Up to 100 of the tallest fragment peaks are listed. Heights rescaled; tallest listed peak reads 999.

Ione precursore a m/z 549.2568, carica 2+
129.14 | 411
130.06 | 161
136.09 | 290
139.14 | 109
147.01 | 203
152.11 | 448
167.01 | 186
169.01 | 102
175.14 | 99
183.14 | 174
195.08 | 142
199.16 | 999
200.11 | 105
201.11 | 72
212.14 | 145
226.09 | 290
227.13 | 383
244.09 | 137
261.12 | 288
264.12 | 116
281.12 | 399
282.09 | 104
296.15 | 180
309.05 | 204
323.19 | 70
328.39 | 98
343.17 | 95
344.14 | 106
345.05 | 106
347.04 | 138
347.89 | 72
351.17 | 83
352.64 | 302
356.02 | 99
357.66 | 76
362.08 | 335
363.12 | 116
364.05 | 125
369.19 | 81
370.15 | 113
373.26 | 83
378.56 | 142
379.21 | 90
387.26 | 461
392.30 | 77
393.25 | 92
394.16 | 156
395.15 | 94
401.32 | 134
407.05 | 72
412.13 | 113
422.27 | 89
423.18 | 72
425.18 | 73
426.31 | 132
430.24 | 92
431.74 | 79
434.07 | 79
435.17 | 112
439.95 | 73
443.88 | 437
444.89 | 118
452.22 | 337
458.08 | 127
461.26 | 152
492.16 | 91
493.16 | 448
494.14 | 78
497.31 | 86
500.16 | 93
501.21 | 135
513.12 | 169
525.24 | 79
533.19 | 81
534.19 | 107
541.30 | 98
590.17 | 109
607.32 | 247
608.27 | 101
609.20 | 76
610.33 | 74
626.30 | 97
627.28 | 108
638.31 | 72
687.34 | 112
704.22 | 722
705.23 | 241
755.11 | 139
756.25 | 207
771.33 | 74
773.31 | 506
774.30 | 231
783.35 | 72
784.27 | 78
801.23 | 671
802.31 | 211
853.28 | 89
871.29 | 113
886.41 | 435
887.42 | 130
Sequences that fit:
1. ILS(ph)PNMTNK - 0.99
Modified residues: phosphorylation on S3
Molecular formula: C43H77N12O17PS
Calculated monoisotopic mass: 1096.4988 Da
Precursor mass error: +0.2 ppm
Intensity explained: 44%
Bonds covered: 7 of 8
Observed mass: 1096.499 Da
Order not shown by the fragments: none
Ion assignments: 199.16 a_2; 704.22 y_6; 773.31 y_7-H3PO4; 387.26 y_7-H3PO4++; 493.16 y_4; 443.88 y_8-H3PO4++; 886.41 y_8-H3PO4; 227.13 b_2; 362.08 y_3; 352.64 y_6++; 261.12 y_2; 607.32 y_5; 705.23 y_6 13C; 774.30 y_7-H3PO4 13C; 147.01 y_1; 296.15 b_3-H3PO4; 394.16 b_3; 244.09 y_2-NH3; 887.42 y_8-H3PO4 13C; 363.12 y_3 13C; 871.29 y_7; 590.17 y_5-NH3; 608.27 y_5 13C; 500.16 precursor-H3PO4++; 393.25 b_4-H3PO4; 853.28 y_7-H2O or b_8-H3PO4; 494.14 y_4 13C; 638.31 b_6-H3PO4

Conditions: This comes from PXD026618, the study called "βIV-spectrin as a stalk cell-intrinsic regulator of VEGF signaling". The sample was obtained from Mus musculus. The mass spectrometer used for acquisition was Orbitrap Fusion Lumos. Fragments were measured at unit resolution, so match them within 0.5 m/z.